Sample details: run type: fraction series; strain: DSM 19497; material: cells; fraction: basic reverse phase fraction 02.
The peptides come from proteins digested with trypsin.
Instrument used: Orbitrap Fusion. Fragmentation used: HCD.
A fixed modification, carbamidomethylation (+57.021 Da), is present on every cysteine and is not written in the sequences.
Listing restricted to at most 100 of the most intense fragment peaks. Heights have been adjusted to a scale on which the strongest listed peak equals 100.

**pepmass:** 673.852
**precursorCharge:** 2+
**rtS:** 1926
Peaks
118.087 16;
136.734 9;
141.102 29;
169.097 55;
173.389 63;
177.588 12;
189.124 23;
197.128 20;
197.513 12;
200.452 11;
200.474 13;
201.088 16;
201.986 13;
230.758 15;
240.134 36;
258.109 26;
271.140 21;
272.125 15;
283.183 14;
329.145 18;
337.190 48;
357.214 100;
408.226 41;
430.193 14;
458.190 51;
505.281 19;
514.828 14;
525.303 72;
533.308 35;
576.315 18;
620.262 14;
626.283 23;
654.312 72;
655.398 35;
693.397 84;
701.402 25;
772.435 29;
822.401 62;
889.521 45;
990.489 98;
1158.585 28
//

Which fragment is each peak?
118.09 y1, 141.10 internal PA-CO, 169.10 internal PA, 189.12 y2, 197.13 internal PV, 201.09 internal Q(deam)A, 240.13 internal APA, 258.11 b3, 329.15 b4, 337.19 internal PAPA, 357.21 y4, 408.23 internal PAPAA, 430.19 a5, 458.19 b5, 505.28 internal PAPAPA, 525.30 y6, 533.31 internal PVPAPA, 654.31 b7, 693.40 y8, 822.40 b9, 889.52 y10, 990.49 b11, 1158.59 b13

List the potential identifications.
- AGQ(deam)AEPVPAPAPAAV 0.95

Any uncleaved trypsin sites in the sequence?
None.

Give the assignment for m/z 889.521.
m/z 889.521 is assigned as y10, that is, the last 10 residues (PVPAPAPAAV), charge 1+.

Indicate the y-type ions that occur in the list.
y1, y2, y4, y6, y8 and y10.

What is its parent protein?
Small ribosomal subunit protein uS2 (rpsB, A0A0D8FWS9), residues 231 to 245.